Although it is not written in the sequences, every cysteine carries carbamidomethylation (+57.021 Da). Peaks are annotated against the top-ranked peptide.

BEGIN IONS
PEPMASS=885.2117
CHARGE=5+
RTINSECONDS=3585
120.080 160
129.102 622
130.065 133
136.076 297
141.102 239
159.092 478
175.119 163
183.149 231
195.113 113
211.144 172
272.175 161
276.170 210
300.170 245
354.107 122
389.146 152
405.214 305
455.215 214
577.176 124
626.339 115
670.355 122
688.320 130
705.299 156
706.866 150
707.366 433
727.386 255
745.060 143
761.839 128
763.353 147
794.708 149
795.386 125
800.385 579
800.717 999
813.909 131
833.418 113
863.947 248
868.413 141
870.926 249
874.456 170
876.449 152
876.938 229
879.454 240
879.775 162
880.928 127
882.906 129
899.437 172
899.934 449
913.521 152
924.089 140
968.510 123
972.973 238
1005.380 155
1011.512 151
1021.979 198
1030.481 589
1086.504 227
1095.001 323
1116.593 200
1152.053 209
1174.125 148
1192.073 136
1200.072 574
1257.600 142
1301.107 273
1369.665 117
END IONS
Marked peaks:
175.119: y1
626.339: y5
727.386: y6
874.456: y7
1011.512: y8
1369.665: y11
813.909: y13(2+)
870.926: y14(2+)
899.437: y15(2+)
972.973: y16(2+)
1030.481: y17(2+)
1095.001: y18(2+)
1200.072: y20(2+)
800.385: y20(3+)
1257.600: y21(2+)
1301.107: y22(2+)
276.170: b2
405.214: b3
670.355: b6
833.418: b7
705.299: b12(2+)
761.839: b13(2+)
1021.979: y17-NH3(2+)
1086.504: y18-NH3(2+)
183.149: internal-PL-CO
195.113: internal-PP
211.144: internal-PL
272.175: internal-LW-CO
300.170: internal-LW
389.146: internal-WSD
455.215: internal-DPLE
120.080: immonium F
136.076: immonium Y
159.092: immonium W
800.717: y20(3+) M+1
Peptide call: FKEPPAYGPM(ox)CDILWSDPLEDFGNEKTQEHFTHNTVR, 0.99
Modifications: oxidation on M10; Chemical formula: C197H285N51O62S2; Theoretical neutral mass: 4421.0158 Da; Matched intensity: 61%; Bonds covered: 21 of 36; Protein match: Protein phosphatase 3 catalytic subunit alpha (PPP3CA, Q08209); Protein's organism: Homo sapiens; Measured neutral mass: 4421.022 Da; Stretches of unproven order: F1-K2, P4-A6, G8-D12, L14-W15, P18-L19, E25-K26, T27-E29, H33-V36

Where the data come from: Sample origin: Homo sapiens. Sample conditions: clinical group: histologically normal; time: fetal; material: ovary; extract: basic reversed-phase peptide fractionation; method: basic reversed-phase fractionation, LTQ Orbitrap Elite; fraction: 19. Cleavage enzyme: trypsin. Precursors were fragmented using HCD.